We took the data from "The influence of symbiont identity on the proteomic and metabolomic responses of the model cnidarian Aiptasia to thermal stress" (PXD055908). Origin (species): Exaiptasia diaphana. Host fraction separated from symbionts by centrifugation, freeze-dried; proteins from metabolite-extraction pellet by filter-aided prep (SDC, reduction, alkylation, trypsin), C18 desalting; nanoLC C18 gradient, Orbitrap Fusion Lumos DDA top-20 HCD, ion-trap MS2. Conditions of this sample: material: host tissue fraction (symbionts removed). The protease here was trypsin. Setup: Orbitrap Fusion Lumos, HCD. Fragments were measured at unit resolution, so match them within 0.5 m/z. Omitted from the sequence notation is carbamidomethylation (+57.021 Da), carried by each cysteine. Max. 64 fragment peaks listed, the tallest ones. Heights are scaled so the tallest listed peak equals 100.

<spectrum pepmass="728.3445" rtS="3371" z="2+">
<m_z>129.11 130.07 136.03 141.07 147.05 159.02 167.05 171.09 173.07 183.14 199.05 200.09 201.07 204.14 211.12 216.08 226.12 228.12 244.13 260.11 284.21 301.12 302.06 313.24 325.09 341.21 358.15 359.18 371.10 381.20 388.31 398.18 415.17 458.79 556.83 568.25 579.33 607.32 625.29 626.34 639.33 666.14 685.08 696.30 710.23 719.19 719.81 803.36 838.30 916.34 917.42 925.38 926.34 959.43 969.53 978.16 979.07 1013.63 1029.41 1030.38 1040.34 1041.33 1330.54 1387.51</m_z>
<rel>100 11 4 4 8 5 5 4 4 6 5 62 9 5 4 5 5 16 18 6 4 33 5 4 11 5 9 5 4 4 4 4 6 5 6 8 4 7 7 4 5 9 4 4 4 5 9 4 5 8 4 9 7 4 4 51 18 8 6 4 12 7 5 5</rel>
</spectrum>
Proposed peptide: QSSLDSGDCFVLK, probability 0.90
PTMs: only the fixed ones
Molecular formula: C61H98N16O23S
Calculated mass: 1454.6711 Da
Share of listed intensity explained: 30%
Cleavages seen: 8 of 12
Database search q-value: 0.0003
Species: Exaiptasia diaphana
Observed mass: 1454.674 Da
Peak assignments: y1-H2O 129.11 | y1 147.05 | b2-NH3 199.05 | b2 216.08 | y2 260.11 | y3-H2O 341.21 | y3 359.18 | b4-H2O 398.18 | y10-H2O++ 568.25 | y5 666.14 | y7 838.30 | y8 925.38 | y9 1040.34 | y9 iso1 1041.33